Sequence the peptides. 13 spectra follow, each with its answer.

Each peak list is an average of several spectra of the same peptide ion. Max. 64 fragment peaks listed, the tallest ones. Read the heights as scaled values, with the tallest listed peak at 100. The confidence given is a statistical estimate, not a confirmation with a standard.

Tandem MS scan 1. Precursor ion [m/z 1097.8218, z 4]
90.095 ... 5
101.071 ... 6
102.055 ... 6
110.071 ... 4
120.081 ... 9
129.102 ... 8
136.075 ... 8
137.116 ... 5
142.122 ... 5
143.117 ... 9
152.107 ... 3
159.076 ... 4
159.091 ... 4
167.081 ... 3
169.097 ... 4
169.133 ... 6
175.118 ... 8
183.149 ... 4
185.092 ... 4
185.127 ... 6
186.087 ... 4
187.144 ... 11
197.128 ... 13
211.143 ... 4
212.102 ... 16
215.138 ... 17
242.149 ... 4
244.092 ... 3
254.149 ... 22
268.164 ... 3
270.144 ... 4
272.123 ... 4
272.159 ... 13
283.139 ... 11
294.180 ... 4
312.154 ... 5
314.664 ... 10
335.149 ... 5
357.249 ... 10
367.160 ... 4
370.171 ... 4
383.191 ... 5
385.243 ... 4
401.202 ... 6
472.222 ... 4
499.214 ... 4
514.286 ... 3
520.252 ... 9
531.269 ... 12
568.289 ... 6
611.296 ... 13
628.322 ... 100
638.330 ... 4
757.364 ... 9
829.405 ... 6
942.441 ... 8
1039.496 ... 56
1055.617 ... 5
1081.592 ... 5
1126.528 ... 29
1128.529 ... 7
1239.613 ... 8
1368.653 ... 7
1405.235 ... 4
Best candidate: LTGLEGEQLGIVSLREALEKAEEAGVDLVEISPNAEPPVC(+57.02)R, probable
Intensity explained: 75%
Backbone bonds with an ion: 14 of 40
Protein match: Translation initiation factor IF-3 (infC, P0A707)
Protein positions: 26-66
Explained peaks: 101.071 [imm(Q)] | 102.055 [imm(E)] | 159.076 [int(TG)] | 167.081 [int(SP-H2O)] | 175.118 [y1] | 185.092 [int(SP)] | 185.127 [int(AL)] | 186.087 [int(NA)] | 187.144 [a2] | 197.128 [b2-H2O] | 212.102 [int(PN)] | 215.138 [b2] | 242.149 [int(QL)] | 254.149 [b3-H2O] | 272.123 [int(GVD)] | 272.159 [b3] | 283.139 [int(PNA)] | 294.180 [int(PPV)] | 314.664 [y5 2+] | 335.149 [y2] | 357.249 [a4] | 370.171 [int(SPNA)] | 385.243 [b4] | 401.202 [int(TGLE)] | 514.286 [b5] | 520.252 [y9 2+] | 531.269 [y4] | 611.296 [y5-NH3] | 628.322 [y5] | 757.364 [y6] | 942.441 [y8] | 1039.496 [y9] | 1126.528 [y10] | 1239.613 [y11] | 1368.653 [y12]

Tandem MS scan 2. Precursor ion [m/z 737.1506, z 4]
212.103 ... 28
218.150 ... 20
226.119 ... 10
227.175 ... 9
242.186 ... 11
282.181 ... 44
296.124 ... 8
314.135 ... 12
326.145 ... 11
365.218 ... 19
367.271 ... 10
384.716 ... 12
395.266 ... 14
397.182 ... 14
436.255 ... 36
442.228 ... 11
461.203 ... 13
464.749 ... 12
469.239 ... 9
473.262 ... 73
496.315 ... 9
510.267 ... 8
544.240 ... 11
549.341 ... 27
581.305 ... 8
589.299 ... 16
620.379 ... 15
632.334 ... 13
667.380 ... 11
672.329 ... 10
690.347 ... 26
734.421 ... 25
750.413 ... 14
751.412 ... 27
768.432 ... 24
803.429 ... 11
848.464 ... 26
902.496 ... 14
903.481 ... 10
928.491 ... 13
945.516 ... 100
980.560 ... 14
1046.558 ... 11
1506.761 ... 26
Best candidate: M(+15.99)APALLTGNTIVIKPSEFTPNNAIAFAK, probable
Intensity explained: 71%
Backbone bonds with an ion: 10 of 27
Protein match: Lactaldehyde dehydrogenase (aldA, P25553)
Protein positions: 163-190
Explained peaks: 212.103 [int(PN)] | 218.150 [y2] | 227.175 [int(LL)] | 242.186 [int(IK)] | 282.181 [int(PAL)] | 296.124 [int(PSE-H2O)] | 314.135 [int(PSE)] | 326.145 [int(PNN)] | 365.218 [y3] | 395.266 [int(PALL)] | 397.182 [int(PNNA)] | 436.255 [y4] | 442.228 [int(KPSE)] | 461.203 [int(PSEF)] | 464.749 [y9-NH3 2+] | 473.262 [y9 2+] | 496.315 [int(PALLT)] | 510.267 [int(PNNAI)] | 549.341 [y5] | 581.305 [int(PNNAIA)] | 620.379 [y6] | 734.421 [y7] | 848.464 [y8] | 928.491 [y9-NH3] | 945.516 [y9] | 1046.558 [y10] | 1506.761 [y14]

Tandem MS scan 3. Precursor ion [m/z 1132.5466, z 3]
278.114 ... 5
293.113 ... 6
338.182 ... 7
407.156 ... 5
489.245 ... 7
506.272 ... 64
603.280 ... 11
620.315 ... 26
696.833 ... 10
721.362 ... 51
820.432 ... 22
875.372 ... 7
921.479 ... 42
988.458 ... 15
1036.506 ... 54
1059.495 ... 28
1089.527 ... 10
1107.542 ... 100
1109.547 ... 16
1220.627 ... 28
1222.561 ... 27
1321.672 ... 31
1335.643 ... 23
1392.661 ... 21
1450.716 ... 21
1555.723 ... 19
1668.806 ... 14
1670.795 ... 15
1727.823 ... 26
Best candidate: MLN(+0.98)GSHSFLAYLGYLGGYETIADTVTNPAYR, confident
Intensity explained: 96%
Backbone bonds with an ion: 20 of 30
Protein match: D-mannonate oxidoreductase (uxuB, P39160)
Protein positions: 294-324
Explained peaks: 278.114 [int(GGY)] | 293.113 [int(YE)] | 338.182 [y2] | 407.156 [int(GGYE)] | 489.245 [y4-NH3] | 506.272 [y4] | 620.315 [y5] | 696.833 [b13 2+] | 721.362 [y6] | 820.432 [y7] | 875.372 [b8] | 921.479 [y8] | 988.458 [b9] | 1036.506 [y9] | 1059.495 [b10] | 1089.527 [y10-H2O] | 1107.542 [y10] | 1220.627 [y11] | 1222.561 [b11] | 1321.672 [y12] | 1335.643 [b12] | 1392.661 [b13] | 1450.716 [y13] | 1555.723 [b14] | 1668.806 [b15] | 1670.795 [y15] | 1727.823 [y16]

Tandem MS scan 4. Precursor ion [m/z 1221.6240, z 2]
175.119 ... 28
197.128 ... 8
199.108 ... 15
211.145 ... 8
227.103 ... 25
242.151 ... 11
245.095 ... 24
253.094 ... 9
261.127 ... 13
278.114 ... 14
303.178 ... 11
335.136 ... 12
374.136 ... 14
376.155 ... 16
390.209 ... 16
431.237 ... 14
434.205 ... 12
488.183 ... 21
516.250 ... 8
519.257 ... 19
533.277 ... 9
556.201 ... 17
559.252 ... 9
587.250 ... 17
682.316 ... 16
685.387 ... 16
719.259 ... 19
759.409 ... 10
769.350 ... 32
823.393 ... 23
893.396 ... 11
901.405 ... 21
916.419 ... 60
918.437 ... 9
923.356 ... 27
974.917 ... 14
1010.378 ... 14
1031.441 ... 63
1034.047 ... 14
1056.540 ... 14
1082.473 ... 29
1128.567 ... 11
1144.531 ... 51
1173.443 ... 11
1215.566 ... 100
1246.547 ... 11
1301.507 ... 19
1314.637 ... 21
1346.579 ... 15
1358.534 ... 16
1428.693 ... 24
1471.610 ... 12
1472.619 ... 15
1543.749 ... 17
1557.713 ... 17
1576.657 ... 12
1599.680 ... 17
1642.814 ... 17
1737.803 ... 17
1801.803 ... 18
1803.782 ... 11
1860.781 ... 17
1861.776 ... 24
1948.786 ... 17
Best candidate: M(+15.99)LDPLTIVDMAVAHFSPVNDLK, probable
Intensity explained: 9%
Backbone bonds with an ion: 6 of 21
Protein match: Coenzyme A biosynthesis bifunctional protein CoaBC (coaBC, P0ABQ0)
Protein positions: 166-187
Explained peaks: 197.128 [b2-CH4SO] | 261.127 [b2] | 376.155 [b3] | 685.387 [y6] | 1034.047 [y19 2+] | 1056.540 [y9] | 1543.749 [y14] | 1642.814 [y15]

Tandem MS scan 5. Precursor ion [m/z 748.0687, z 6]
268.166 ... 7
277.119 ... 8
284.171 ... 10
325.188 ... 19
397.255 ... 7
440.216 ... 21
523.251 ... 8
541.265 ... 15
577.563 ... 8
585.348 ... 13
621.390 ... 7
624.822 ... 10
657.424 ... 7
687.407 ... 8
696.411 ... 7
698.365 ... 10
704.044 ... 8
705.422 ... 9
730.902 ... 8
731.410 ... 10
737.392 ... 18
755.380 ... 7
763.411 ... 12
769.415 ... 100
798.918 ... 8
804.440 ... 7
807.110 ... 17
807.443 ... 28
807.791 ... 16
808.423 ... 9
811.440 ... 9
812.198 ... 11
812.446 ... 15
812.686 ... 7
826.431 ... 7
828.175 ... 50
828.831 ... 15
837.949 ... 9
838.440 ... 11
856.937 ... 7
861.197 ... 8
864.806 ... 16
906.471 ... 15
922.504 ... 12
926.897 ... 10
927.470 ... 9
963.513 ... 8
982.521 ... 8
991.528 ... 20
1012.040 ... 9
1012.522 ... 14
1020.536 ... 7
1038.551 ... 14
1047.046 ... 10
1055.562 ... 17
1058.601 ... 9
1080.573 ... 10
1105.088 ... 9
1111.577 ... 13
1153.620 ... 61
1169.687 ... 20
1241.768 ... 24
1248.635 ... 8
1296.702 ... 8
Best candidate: LLLTTYFEGVTPN(+0.98)LDTITALPVQGLHVDLVHGKDDVAELHK, probable
Intensity explained: 53%
Backbone bonds with an ion: 16 of 40
Protein match: 5-methyltetrahydropteroyltriglutamate--homocysteine methyltransferase (metE, P25665)
Protein positions: 238-278
Explained peaks: 277.119 [int(FE)] | 284.171 [y2] | 325.188 [int(PVQ)] | 397.255 [y3] | 624.822 [y11 2+] | 687.407 [b6-H2O] | 696.411 [y6] | 704.044 [y19 3+] | 705.422 [b6] | 730.902 [y13 2+] | 731.410 [y13 2+ 13C] | 769.415 [y21 3+] | 807.110 [y22 3+] | 807.443 [y22 3+ 13C] | 807.791 [y22 3+ 13C2] | 811.440 [y7] | 837.949 [y15 2+] | 838.440 [y15 2+ 13C] | 906.471 [y16 2+] | 963.513 [b8-H2O] | 982.521 [y18-H2O 2+] | 991.528 [y18 2+] | 1020.536 [b9-H2O] | 1038.551 [b9] | 1047.046 [y19-NH3 2+] | 1055.562 [y19 2+] | 1105.088 [y20 2+] | 1111.577 [y10] | 1153.620 [y21 2+] | 1248.635 [y11]

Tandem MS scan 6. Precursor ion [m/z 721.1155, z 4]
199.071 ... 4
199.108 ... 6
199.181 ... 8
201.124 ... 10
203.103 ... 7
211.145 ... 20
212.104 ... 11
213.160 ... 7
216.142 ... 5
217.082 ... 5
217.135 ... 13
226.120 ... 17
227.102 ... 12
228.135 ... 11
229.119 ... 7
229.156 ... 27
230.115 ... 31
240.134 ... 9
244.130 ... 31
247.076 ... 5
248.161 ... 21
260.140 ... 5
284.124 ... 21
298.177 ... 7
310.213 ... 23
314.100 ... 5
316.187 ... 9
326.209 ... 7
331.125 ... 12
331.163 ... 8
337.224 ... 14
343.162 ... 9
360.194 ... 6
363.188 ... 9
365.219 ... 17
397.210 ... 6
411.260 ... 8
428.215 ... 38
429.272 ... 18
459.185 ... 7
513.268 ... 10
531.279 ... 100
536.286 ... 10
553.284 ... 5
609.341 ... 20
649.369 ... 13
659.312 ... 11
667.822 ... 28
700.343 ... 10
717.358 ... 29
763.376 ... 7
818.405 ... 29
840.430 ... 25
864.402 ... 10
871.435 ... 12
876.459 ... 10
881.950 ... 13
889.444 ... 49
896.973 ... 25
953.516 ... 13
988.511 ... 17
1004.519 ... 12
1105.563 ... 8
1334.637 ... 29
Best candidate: LTITPETINHALQSQDMVATWPADTK, probable
Intensity explained: 40%
Backbone bonds with an ion: 9 of 25
Protein match: Protein YhjJ (yhjJ, P37648)
Protein positions: 149-174
Explained peaks: 248.161 [y2] | 284.124 [int(PAD)] | 298.177 [int(TIT-H2O)] | 310.213 [b3-H2O] | 316.187 [int(TIT)] | 331.125 [int(SQD)] | 363.188 [y3] | 411.260 [b4-H2O] | 429.272 [b4] | 459.185 [int(QSQD)] | 513.268 [y5-H2O] | 531.279 [y5] | 717.358 [y6] | 818.405 [y7] | 871.435 [y8-H2O] | 881.950 [b16 2+] | 889.444 [y8] | 988.511 [y9]

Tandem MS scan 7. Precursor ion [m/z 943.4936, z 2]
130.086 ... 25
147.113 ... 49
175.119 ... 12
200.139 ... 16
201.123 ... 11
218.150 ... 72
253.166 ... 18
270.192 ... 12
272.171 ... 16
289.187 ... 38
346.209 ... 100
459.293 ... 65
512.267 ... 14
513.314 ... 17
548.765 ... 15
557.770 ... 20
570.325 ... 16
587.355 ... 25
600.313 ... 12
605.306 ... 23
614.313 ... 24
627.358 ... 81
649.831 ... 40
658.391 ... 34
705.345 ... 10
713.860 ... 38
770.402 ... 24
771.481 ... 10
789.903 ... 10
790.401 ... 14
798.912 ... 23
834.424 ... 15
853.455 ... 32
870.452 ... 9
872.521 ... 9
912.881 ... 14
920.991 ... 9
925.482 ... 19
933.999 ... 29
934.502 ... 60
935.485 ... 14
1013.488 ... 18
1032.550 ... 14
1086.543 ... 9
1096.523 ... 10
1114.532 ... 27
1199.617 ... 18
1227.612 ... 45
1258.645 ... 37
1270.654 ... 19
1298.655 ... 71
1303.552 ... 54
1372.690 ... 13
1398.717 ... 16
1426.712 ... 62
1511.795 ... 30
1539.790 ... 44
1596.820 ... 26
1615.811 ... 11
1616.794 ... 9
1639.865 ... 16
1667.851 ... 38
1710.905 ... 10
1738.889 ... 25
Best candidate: LRGSVNPEC(+57.02)TLAQ(+0.98)LGAAK, probable; else LRGSVN(+0.98)PEC(+57.02)TLAQLGAAK, unlikely
Intensity explained: 53%
Backbone bonds with an ion: 13 of 17
Protein match: Isocitrate lyase (aceA, P0A9G6)
Protein positions: 35-52
Explained peaks under the best match: 130.086 [y1-NH3] | 147.113 [y1] | 200.139 [y2-H2O] | 201.123 [y2-NH3] | 218.150 [y2] | 253.166 [b2-NH3] | 270.192 [b2] | 289.187 [y3] | 346.209 [y4] | 459.293 [y5] | 513.314 [b5] | 548.765 [b10-H2O 2+] | 557.770 [b10 2+] | 605.306 [b11-H2O 2+] | 614.313 [b11 2+] | 627.358 [b6] | 649.831 [b12 2+] | 705.345 [b13-H2O 2+] | 790.401 [b15-H2O 2+] | 853.455 [b8] | 1013.488 [b9] | 1086.543 [a10] | 1096.523 [b10-H2O] | 1114.532 [b10] | 1199.617 [a11] | 1227.612 [b11] | 1270.654 [a12] | 1298.655 [b12] | 1616.794 [y16]

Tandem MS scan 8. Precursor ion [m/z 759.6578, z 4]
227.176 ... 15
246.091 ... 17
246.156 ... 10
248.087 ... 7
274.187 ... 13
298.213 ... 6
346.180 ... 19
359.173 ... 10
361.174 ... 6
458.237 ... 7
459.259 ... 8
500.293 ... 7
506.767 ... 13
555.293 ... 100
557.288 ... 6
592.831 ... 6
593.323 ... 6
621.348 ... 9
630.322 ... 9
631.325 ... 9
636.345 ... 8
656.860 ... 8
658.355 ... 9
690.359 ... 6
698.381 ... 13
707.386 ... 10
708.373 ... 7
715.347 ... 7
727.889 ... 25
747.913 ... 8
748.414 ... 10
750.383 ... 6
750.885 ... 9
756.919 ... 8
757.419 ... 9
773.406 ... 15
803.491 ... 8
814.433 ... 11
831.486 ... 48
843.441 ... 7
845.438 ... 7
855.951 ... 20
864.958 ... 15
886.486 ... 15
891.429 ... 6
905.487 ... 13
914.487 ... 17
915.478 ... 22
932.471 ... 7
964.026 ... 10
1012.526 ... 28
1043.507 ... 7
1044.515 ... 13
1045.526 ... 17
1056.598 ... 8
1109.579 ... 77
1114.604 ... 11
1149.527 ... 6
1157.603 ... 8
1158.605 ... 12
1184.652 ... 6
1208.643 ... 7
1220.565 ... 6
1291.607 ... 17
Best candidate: LVHRDPLPGAQQTVN(+0.98)TVVPPSLSAHC(+57.02)LK, confident
Intensity explained: 60%
Backbone bonds with an ion: 15 of 27
Protein match: Magnesium-transporting ATPase, P-type 1 (mgtA, P0ABB8)
Protein positions: 17-44
Explained peaks: 458.237 [y8 2+] | 506.767 [y9 2+] | 555.293 [y10 2+] | 557.288 [y4] | 592.831 [b11 2+] | 593.323 [b11 2+ 13C] | 621.348 [b5] | 656.860 [b12 2+] | 698.381 [b13-H2O 2+] | 707.386 [b13 2+] | 747.913 [b14-H2O 2+] | 748.414 [b14-H2O 2+ 13C] | 756.919 [b14 2+] | 757.419 [b14 2+ 13C] | 773.406 [y22 3+] | 803.491 [a7] | 814.433 [b15 2+] | 831.486 [b7] | 855.951 [b16-H2O 2+] | 864.958 [b16 2+] | 905.487 [b17-H2O 2+] | 914.487 [b17 2+] | 915.478 [y8] | 964.026 [b18 2+] | 1012.526 [y9] | 1056.598 [b10] | 1109.579 [y10] | 1184.652 [b11] | 1208.643 [y11]

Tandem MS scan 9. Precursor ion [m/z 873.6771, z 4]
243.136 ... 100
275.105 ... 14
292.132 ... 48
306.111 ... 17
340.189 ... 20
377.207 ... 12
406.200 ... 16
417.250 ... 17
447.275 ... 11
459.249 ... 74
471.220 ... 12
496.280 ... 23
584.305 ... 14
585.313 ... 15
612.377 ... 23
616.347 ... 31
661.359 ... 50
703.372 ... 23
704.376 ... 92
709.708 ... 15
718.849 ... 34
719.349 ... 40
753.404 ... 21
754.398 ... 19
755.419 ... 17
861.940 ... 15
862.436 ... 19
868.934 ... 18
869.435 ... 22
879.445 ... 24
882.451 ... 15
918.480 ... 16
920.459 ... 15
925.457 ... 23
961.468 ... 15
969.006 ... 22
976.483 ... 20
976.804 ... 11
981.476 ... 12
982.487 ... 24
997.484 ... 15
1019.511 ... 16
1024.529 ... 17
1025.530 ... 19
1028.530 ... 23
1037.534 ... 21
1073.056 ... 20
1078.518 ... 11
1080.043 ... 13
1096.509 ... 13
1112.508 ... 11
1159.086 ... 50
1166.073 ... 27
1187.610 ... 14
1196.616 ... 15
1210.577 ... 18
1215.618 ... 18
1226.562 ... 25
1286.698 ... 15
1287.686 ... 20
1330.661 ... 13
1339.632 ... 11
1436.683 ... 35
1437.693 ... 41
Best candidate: LPVHTIYAEYVHFADLN(+0.98)APLNDDEHAQLER, probable
Intensity explained: 36%
Backbone bonds with an ion: 14 of 29
Explained peaks: 377.207 [y6 2+] | 417.250 [y3] | 447.275 [b4] | 585.313 [b10-H2O 2+] | 616.347 [y5] | 703.372 [b12-H2O 2+] | 718.849 [y12 2+] | 719.349 [y12 2+ 13C] | 753.404 [y6] | 754.398 [y6 13C] | 869.435 [prec-NH3 4+] | 882.451 [y7] | 961.468 [y17 2+] | 997.484 [y8] | 1019.511 [b18-H2O 2+] | 1024.529 [b9] | 1025.530 [b9 13C] | 1028.530 [b18 2+] | 1112.508 [y9] | 1187.610 [b10] | 1226.562 [y10] | 1286.698 [b11] | 1287.686 [b11 13C] | 1339.632 [y11] | 1436.683 [y12] | 1437.693 [y12 13C]

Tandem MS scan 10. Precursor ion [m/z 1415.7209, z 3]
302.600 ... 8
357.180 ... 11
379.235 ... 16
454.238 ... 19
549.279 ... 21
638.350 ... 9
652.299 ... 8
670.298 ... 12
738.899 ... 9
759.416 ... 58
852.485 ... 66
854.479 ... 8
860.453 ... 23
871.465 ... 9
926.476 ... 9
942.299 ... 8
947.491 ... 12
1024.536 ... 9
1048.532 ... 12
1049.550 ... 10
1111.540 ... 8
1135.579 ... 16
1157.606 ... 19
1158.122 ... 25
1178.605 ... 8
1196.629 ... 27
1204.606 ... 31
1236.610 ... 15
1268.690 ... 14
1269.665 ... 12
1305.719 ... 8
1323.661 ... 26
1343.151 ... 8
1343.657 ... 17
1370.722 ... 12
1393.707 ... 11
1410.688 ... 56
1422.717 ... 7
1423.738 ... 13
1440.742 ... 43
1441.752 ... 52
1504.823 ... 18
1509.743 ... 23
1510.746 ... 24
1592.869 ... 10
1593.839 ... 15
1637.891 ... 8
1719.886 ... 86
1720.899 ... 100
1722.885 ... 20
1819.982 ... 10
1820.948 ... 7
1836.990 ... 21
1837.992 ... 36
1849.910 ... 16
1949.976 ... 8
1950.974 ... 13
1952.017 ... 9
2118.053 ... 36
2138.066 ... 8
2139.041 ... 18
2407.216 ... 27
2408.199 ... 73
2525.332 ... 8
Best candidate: MLPN(+0.98)N(+0.98)KPTATTVTAPVTVPTASTTEPIVSSTSTSTPISTWR, probable
Intensity explained: 49%
Backbone bonds with an ion: 14 of 40
Explained peaks: 357.180 [int(PTAS)] | 549.279 [y4] | 759.416 [y6] | 860.453 [y7] | 947.491 [y8] | 1048.532 [y9] | 1049.550 [y9 13C] | 1135.579 [y10] | 1236.610 [y11] | 1323.661 [y12] | 1410.688 [y13] | 1509.743 [y14] | 1510.746 [y14 13C] | 1719.886 [y16] | 1720.899 [y16 13C] | 1722.885 [b17-NH3] | 1820.948 [b18-H2O] | 1949.976 [y18] | 1950.974 [y18 13C] | 2138.066 [y20] | 2139.041 [y20 13C] | 2407.216 [y23] | 2408.199 [y23 13C]

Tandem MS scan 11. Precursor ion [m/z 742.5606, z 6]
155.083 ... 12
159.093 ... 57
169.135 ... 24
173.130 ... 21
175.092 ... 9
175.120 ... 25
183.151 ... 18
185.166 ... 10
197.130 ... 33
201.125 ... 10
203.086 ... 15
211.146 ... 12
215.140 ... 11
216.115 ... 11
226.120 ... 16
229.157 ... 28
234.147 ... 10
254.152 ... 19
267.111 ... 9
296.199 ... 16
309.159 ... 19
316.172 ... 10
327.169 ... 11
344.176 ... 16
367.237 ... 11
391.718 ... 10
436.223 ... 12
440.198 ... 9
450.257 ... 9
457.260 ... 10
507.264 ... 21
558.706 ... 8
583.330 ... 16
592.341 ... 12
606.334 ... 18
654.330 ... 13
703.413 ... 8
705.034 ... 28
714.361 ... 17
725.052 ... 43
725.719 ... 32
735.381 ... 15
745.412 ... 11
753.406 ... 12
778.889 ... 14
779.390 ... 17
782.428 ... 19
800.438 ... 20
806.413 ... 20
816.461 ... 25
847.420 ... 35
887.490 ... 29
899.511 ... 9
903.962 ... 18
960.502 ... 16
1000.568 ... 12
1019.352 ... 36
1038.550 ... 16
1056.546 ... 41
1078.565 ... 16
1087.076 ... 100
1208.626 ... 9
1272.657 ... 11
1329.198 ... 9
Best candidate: MALVNLSAVAAPAGTMPVVLGAGWPGVLLHEAVGHGLEGDFNRR, probable
Intensity explained: 47%
Backbone bonds with an ion: 16 of 43
Protein match: Metalloprotease TldD (tldD, P0AGG8)
Protein positions: 233-276
Explained peaks: 159.093 [imm(W)] | 175.092 [a2] | 175.120 [y1] | 203.086 [b2] | 226.120 [int(PAG)] | 254.152 [int(PGV)] | 296.199 [int(PVV)] | 316.172 [b3] | 327.169 [int(PAGT)] | 367.237 [int(PGVL)] | 592.341 [y4] | 714.361 [y13 2+] | 725.052 [y20 3+] | 778.889 [y14 2+] | 779.390 [y14 2+ 13C] | 782.428 [b8-H2O] | 800.438 [b8] | 847.420 [y15 2+] | 899.511 [b9] | 903.962 [y16 2+] | 960.502 [y17 2+] | 1038.550 [y19 2+] | 1078.565 [y20-NH3 2+] | 1087.076 [y20 2+] | 1208.626 [y22 2+] | 1272.657 [y24 2+] | 1329.198 [y25 2+]

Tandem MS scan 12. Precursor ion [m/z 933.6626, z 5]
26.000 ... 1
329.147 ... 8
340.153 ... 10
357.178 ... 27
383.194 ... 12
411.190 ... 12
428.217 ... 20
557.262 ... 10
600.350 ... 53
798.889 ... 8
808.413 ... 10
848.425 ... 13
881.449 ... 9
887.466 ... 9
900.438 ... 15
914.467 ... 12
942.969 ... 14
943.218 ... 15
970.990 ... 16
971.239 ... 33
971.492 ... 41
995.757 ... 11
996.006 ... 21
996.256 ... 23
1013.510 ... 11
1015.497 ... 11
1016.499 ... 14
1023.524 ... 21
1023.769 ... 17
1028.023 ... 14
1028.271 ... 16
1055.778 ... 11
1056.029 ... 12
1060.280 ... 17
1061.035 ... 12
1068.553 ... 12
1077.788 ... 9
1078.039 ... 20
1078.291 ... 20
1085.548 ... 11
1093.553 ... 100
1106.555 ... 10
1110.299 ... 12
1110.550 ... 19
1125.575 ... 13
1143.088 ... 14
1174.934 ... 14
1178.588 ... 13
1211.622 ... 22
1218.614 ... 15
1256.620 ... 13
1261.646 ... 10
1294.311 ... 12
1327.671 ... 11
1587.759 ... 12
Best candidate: LNEAEQVLDMFGDHFGLNIVHVPAEDRFLSALAGENDPEAKR, probable
Intensity explained: 38%
Backbone bonds with an ion: 13 of 41
Protein match: GMP synthase [glutamine-hydrolyzing] (guaA, P04079)
Protein positions: 267-308
Explained peaks: 329.147 [int(AEQ)] | 340.153 [b3-NH3] | 357.178 [b3] | 411.190 [b4-NH3] | 428.217 [b4] | 557.262 [b5] | 600.350 [y5] | 887.466 [y16 2+] | 1015.497 [y9] | 1016.499 [b27 3+] | 1093.553 [y20 2+] | 1125.575 [y31 3+] | 1143.088 [y21 2+] | 1211.622 [y22 2+] | 1256.620 [y34 3+] | 1294.311 [y35 3+]

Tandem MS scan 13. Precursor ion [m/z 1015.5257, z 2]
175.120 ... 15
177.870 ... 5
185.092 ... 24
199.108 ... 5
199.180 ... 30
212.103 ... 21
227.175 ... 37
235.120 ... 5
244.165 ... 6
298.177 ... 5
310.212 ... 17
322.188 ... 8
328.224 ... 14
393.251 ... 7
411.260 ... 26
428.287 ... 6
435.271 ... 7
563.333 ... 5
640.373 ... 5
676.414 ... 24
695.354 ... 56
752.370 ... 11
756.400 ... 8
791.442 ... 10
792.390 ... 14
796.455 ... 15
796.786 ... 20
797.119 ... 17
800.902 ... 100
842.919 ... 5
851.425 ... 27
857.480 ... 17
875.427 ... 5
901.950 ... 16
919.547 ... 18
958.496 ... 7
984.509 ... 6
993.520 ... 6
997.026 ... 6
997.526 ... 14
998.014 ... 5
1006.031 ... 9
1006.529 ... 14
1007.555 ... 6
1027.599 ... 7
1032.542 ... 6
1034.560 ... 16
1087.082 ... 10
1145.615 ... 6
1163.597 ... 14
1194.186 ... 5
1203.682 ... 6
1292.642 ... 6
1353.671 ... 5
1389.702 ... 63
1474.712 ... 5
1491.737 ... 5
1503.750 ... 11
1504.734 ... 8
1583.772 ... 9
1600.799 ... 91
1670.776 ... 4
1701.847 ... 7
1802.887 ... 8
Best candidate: LLTTPN(+0.98)PEEDKDLQLFR, confident
Intensity explained: 42%
Backbone bonds with an ion: 13 of 16
Protein match: Biotin synthase (bioB, P12996)
Protein positions: 290-306
Explained peaks: 175.120 [y1] | 199.108 [int(TP)] | 199.180 [a2] | 227.175 [b2] | 310.212 [b3-H2O] | 322.188 [y2] | 328.224 [b3] | 411.260 [b4-H2O] | 435.271 [y3] | 563.333 [y4] | 676.414 [y5] | 695.354 [y11 2+] | 791.442 [y6] | 792.390 [y13-H2O 2+] | 842.919 [y14-H2O 2+] | 1006.529 [prec-H2O 2+] | 1034.560 [y8] | 1163.597 [y9] | 1292.642 [y10] | 1389.702 [y11] | 1504.734 [y12] | 1583.772 [y13-H2O]

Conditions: Sample species: Escherichia coli. How were the ions fragmented? By HCD.